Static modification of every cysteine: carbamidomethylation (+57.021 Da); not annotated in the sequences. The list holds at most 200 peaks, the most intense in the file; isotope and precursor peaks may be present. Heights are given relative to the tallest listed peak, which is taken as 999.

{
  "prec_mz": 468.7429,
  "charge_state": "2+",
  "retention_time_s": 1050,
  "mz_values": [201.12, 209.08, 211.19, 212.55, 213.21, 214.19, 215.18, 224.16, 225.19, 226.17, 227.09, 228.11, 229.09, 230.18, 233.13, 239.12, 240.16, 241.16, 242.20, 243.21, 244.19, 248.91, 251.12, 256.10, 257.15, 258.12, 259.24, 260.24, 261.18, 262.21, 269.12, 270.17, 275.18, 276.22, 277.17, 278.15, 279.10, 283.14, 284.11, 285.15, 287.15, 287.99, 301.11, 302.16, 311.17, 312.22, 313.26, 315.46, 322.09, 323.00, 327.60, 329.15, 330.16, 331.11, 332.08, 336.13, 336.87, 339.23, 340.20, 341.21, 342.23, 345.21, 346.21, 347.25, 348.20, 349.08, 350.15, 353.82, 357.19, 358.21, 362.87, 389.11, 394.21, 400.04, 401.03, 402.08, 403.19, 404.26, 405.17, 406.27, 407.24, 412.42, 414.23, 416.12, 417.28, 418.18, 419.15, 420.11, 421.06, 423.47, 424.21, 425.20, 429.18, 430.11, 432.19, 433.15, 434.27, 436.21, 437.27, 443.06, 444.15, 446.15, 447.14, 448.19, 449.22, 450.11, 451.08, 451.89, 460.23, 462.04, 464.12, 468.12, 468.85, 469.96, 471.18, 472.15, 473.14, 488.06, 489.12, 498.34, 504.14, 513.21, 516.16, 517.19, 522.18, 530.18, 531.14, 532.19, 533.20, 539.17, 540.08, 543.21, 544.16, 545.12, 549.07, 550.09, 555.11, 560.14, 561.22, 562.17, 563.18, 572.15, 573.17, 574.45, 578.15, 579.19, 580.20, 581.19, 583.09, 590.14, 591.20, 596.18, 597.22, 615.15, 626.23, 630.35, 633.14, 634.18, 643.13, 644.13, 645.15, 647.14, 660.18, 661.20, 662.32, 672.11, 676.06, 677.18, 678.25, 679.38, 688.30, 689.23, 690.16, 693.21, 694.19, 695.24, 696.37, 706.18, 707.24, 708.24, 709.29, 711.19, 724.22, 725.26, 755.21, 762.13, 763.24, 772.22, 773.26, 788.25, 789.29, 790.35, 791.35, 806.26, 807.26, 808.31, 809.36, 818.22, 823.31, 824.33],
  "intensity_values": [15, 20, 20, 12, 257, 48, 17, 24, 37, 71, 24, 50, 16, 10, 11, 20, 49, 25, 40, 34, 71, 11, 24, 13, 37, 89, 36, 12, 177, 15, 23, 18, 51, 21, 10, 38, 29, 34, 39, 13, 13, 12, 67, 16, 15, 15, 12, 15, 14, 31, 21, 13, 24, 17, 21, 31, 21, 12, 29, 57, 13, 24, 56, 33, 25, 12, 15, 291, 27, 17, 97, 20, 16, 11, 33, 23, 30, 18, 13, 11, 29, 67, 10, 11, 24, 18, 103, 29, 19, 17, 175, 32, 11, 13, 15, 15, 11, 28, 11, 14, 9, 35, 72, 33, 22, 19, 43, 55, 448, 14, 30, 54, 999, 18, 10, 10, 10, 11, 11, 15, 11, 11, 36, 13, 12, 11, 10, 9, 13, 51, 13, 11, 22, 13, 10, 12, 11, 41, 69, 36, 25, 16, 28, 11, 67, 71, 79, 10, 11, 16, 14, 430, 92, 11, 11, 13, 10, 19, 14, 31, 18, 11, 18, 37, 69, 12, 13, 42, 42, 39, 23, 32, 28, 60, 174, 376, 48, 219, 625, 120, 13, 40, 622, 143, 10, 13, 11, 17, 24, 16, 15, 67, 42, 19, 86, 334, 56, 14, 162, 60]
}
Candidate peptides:
#1 LVQGDYNK	99%
Elemental formula: C41H65N11O14; Error: +0.0 ppm; Explained intensity: 25%; Bonds covered: 7 of 7; Order not fixed by the main ion series: none
Interpreted peaks: y2 (261.18), y3 (424.21), y4 (539.17), y5 (596.18), y6 (724.22), y6(2+) (362.87), y7 (823.31), y7(2+) (412.42), b2 (213.21), b3 (341.21), b7 (790.35), y5-NH3 (579.19), y3 isotope (425.20), y4 isotope (540.08), y5 isotope (597.22), y6 isotope (725.26), b7 isotope (791.35), y7 isotope (824.33)

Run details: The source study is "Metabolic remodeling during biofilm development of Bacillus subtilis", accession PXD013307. The sample is from Bacillus subtilis subsp. subtilis NCIB 3610 = ATCC 6051 = DSM 10. Experimental condition: strain: NCIB 3610; material: pellicle biofilm cells; time: 32 h. Cleavage enzyme: trypsin. Fragmentation method: HCD. The fragment scans are low resolution (about ±0.5 m/z).